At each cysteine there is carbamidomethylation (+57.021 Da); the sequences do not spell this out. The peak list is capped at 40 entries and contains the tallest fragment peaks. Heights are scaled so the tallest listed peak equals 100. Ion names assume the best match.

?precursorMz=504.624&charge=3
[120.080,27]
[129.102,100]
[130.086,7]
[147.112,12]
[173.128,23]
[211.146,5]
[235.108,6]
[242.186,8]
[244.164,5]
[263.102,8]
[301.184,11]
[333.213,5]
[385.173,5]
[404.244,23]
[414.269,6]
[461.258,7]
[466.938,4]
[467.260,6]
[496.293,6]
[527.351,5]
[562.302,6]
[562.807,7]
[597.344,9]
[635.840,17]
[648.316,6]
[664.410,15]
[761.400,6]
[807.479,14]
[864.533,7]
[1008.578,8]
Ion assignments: 147.112 y1 +K; 244.164 y2 +P; 301.184 y3 +G; 414.269 y4 +L; 527.351 y5 +I; 664.410 y6 +H; 864.533 y8 +SL; 1008.578 y10 +GS; 562.302 y11²⁺ +D; 635.840 y12²⁺ +F; 242.186 b2 +LK; 129.102 y1-H2O; 130.086 y1-NH3; 120.080 imm F; 562.807 y11²⁺ M+1
Likeliest peptide: LKFDGSSLHILGPK
Certainty: 0.99
Calculated monoisotopic mass: 1510.8508 Da; Intensity explained: 65%; Protein: ubiquitinyl hydrolase 1 (duo-1, Q7JLI8); Protein positions: 24-37; Precursor neutral mass: 1510.850 Da; Order not fixed by the main ion series: L1-K2, G5-S6, S7-L8

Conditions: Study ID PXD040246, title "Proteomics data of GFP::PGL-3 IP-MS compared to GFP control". The sample is from Caenorhabditis elegans. Sample details: material: embryos; treatment: heat stress (26 °C); extract: GFP-Trap immunoprecipitation. Proteins were subjected to digestion with trypsin. Fragmentation by HCD; spectra measured on Orbitrap Exploris 480.